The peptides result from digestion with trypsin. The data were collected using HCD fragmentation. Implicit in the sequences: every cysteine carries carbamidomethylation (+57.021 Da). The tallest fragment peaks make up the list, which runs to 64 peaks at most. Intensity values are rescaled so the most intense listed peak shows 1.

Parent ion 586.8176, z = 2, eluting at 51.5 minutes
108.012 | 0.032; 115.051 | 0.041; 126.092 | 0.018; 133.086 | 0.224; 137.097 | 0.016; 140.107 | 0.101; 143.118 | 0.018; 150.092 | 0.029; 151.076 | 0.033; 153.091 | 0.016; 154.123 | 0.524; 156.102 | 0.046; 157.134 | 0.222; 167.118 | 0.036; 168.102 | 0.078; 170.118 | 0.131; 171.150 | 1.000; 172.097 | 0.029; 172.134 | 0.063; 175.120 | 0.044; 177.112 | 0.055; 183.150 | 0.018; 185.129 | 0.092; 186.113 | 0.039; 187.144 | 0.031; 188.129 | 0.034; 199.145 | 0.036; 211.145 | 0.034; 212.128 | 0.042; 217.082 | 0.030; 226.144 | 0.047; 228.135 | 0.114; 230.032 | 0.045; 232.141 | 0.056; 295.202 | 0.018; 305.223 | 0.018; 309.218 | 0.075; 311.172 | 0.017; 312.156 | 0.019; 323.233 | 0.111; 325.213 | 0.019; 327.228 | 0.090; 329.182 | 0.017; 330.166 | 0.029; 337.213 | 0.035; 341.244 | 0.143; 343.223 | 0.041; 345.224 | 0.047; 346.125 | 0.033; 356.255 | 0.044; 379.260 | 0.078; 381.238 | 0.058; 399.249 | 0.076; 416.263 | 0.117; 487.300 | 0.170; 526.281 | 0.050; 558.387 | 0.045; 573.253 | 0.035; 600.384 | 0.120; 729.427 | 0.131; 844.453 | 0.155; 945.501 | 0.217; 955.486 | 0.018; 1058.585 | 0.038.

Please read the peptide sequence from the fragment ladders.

With m/z 586.8176 and charge 2+, the precursor has a neutral mass of 1171.621 Da.

Reading the y ions from the C-terminus, with water plus a proton (19.018) as the start:
y1 175.120: +156.102 = R
y2 232.141: +57.021 = G
y3 345.224: +113.083 = L/I
y4 416.263: +71.039 = A
y5 487.300: +71.037 = A
y6 600.384: +113.084 = L/I
y7 729.427: +129.043 = E
y8 844.453: +115.026 = D
y9 945.501: +101.048 = T
y10 1058.585: +113.084 = L/I
Spacing between the final y ion and MH+: 114.04 = tentatively N, or G + G

b ladder (N-terminus first), start = proton (1.007):
b 115.051: +114.044 = tentatively N, or G + G
b 228.135: +113.084 = L/I
b 329.182: +101.047 = T
b 573.253: +244.071 = possibly D + E, or M(+15.99) + P (order not shown)

That gives [gap 114.044]LTDELAALGR; these steps do not settle the rest. Mass does not tell L from I, so L stands for either.

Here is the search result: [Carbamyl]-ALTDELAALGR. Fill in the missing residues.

The gap of 114.044 is [Carbamyl]-A, calculated 114.043.
Total: 1171.620 Da calculated, 1171.621 Da from the precursor.

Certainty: 90%
Assigned peaks: b1 at 115.051, y1 at 175.120, b2 at 228.135, y2 at 232.141, b3-H2O at 311.172, internal-LTD-H2O at 312.156, b3 at 329.182, internal-LTD at 330.166, y3 at 345.224, internal-TDE at 346.125, y4 at 416.263, y5 at 487.300, b5 at 573.253, y6 at 600.384, y7 at 729.427, y8 at 844.453, y9 at 945.501, y10 at 1058.585